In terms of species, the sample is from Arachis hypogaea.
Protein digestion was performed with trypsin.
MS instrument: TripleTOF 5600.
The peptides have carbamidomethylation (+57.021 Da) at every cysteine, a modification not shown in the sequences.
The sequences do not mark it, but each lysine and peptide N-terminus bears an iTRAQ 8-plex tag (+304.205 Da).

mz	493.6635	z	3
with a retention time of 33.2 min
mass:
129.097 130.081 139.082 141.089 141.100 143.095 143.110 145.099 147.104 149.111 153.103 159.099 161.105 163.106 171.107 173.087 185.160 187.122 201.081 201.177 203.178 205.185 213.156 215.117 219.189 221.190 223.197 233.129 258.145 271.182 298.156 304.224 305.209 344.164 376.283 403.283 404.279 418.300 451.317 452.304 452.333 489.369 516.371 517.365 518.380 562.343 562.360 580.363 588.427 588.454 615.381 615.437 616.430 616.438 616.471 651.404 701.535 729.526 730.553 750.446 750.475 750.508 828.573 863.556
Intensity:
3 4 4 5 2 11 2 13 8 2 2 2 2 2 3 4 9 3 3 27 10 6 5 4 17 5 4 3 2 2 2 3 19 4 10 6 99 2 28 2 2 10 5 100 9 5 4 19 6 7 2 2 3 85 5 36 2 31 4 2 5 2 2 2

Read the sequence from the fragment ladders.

With a charge of 3+, the precursor at m/z 493.6635 amounts to 1477.969 Da as a neutral molecule.

Take water plus a proton (19.018) as the start and read the y series from the C-terminus:
y1 451.317: +432.299 = K(+304.21)
y2 580.363: +129.046 = E
y3 651.404: +71.041 = A
y4 750.475: +99.071 = V
y5 863.556: +113.081 = L/I
Interval from the last y ion to the full peptide (MH+): 615.42 = an open gap

Stepping through the b ions from the N-terminus, beginning from a proton (1.007):
b1 404.279: +403.272 = V with the terminal +304.21
b2 517.365: +113.086 = L/I
b3 616.430: +99.065 = V
b4 729.526: +113.096 = L/I

VLVLVAEK is the matched peptide, and its calculated mass is 1477.969 Da. The mass differences alone cannot distinguish L from I.

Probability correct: 0.99
Ion assignments: 376.283 a1 | 404.279 b1 | 451.317 y1 | 489.369 a2 | 517.365 b2 | 562.343 y2-H2O | 580.363 y2 | 616.430 b3 | 651.404 y3 | 729.526 b4 | 750.475 y4 | 828.573 b5 | 863.556 y5